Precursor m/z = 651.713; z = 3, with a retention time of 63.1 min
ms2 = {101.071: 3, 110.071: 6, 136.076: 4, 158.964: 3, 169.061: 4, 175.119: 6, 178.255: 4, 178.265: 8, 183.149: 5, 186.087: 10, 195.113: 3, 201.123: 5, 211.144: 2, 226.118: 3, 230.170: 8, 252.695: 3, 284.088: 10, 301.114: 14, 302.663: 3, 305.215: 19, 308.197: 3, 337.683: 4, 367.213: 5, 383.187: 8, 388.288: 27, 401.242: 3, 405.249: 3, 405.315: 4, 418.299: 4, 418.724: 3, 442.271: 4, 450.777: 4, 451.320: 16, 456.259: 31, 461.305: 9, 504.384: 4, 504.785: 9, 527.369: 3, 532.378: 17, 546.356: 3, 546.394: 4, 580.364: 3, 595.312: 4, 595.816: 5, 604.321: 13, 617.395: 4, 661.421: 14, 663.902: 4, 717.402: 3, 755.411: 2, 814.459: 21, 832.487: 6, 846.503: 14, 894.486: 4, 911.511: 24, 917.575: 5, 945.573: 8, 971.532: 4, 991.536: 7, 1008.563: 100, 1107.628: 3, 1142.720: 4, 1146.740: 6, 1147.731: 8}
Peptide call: GQDIK(+304.21)VPPPLPQFGR
ID confidence: 99%
Modifications: a TMTpro tag on K5; Molecular formula: C84[13C]7H146N22[15N]2O23; Calculated mass: 1952.1168 Da; Explained intensity: 66%; Bonds covered: 9 of 14; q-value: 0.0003; Source protein: Creatine kinase S-type, mitochondrial (Ckmt2, Q6P8J7); Protein's organism: Mus musculus; Measured neutral mass: 1952.117 Da
Identified fragments: 1008.563: y9, 456.259: y8^2, 911.511: y8, 814.459: y7, 305.215: whole tag, 532.378: K(+304.21)V internal, 301.114: b3, 846.503: b5, 661.421: DIK(+304.21) internal, 604.321: y5, 284.088: b3-NH3, 186.087: b2, 504.785: y9^2, 945.573: b6, 991.536: y9-NH3, 175.119: y1, 917.575: a6, 183.149: PL-CO internal, 169.061: b2-NH3, 546.394: IK(+304.21) internal, 504.384: K(+304.21)V-CO internal, 894.486: y8-NH3, 101.071: imm Q, 195.113: PP internal, 226.118: PQ internal, 1107.628: y10, 302.663: y5^2, 405.249: PPPL internal, 717.402: y6, 308.197: PPL internal, 211.144: PL internal

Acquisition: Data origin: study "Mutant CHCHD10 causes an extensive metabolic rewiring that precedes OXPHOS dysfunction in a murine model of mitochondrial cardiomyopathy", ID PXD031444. Sampled organism(s): Mus musculus. Sample conditions: material: heart. The digestion used trypsin. Fragmentation by HCD; spectra measured on Orbitrap Fusion Lumos.